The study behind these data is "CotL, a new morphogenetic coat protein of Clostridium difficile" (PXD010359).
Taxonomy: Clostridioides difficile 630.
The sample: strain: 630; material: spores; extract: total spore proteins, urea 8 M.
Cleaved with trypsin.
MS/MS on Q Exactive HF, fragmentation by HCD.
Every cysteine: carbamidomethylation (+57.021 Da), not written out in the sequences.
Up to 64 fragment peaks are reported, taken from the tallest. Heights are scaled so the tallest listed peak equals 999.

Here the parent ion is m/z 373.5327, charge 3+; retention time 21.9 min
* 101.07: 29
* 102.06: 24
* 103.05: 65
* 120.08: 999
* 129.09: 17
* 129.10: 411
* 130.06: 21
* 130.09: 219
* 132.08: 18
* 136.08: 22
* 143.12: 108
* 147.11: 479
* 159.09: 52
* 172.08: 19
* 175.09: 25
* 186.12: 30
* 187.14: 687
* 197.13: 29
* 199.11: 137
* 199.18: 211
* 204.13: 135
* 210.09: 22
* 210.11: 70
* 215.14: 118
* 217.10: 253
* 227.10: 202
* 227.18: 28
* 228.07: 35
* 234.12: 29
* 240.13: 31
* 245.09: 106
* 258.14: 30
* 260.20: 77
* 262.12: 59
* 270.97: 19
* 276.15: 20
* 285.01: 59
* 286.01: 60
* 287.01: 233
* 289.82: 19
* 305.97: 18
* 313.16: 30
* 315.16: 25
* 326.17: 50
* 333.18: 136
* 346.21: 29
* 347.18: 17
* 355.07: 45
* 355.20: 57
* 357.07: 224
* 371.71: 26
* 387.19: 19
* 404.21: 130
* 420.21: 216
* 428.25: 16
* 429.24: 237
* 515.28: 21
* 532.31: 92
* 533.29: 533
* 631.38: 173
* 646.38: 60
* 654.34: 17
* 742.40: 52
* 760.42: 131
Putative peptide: FNPEVKAEGK [near certain, 99%]
Mods: none
Chemical formula: C50H79N13O16
From protein: Pyruvate:ferredoxin oxidoreductase (pfo, Q183B6)
Protein positions: 1112-1121
Species: Clostridioides difficile
Stretches of unproven order: F1-N2
Annotation:
E immonium	102.06
F immonium	120.08
y1-H2O	129.10
y1-NH3	130.09
y1	147.11
y2-H2O	186.12
int(PE-CO)	199.11
y2	204.13
int(PE)	227.10
a2	234.12
b2-NH3	245.09
y5-NH3^2+	258.14
b2	262.12
y3-H2O	315.16
int(PEV)	326.17
y3	333.18
y7-H2O^2+	371.71
y4-NH3	387.19
y4	404.21
int(EVKA)	428.25
y8^2+	429.24
y5-NH3	515.28
y5	532.31
y6	631.38
int(PEVKAE)	654.34
y7-H2O	742.40
y7	760.42